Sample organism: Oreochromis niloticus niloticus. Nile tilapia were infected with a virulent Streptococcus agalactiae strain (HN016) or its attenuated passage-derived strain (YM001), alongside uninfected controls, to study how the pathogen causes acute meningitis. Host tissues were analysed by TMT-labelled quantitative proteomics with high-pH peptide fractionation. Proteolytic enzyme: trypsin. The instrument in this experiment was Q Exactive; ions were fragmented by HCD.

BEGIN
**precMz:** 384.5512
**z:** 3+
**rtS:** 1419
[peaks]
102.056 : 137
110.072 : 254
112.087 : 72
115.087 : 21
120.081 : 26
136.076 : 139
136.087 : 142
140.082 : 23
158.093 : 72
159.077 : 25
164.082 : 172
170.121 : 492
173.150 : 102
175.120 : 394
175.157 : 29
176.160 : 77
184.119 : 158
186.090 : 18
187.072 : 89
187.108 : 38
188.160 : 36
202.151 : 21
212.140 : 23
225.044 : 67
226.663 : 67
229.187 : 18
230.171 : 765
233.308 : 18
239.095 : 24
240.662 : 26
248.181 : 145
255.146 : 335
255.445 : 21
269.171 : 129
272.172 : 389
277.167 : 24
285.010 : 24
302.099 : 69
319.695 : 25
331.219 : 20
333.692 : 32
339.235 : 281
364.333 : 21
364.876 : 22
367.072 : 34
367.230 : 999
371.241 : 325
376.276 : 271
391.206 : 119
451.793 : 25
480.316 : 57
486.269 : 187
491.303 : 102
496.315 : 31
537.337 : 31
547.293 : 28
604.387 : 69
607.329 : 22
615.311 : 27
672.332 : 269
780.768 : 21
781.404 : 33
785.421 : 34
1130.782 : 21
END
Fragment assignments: y1 at 175.120, y2 at 272.172, y3 at 371.241, y4 at 486.269, y5 at 615.311, y6 at 672.332, y7 at 785.421, b1 at 367.230, b1²⁺ at 184.119, b2 at 480.316, b2²⁺ at 240.662, b3 at 537.337, b3²⁺ at 269.171, b4²⁺ at 333.692, b5 at 781.404, b5²⁺ at 391.206, y1-NH3 at 158.093, y2-NH3 at 255.146, a1 at 339.235, int GE-CO at 159.077, int GE at 187.072, int GED at 302.099, immonium E at 102.056, immonium H at 110.072, immonium R-NH3 at 112.087, intact tag at 230.171
Best hit: (tmt)-HLGEDVPR
Estimated probability: 0.99
Competing matches: none
Chemical formula: C47[13C]4H83N14[15N]O15
Calculated monoisotopic mass: 1150.6298 Da
Precursor mass error: +1.7 ppm
Bonds covered: 7 of 7
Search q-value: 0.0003
Protein match: UMP-CMP kinase 2, mitochondrial (CMPK2, I3J6W2)
Protein positions: 34-41
Measured neutral mass: 1150.632 Da
Residues the ladder does not order: none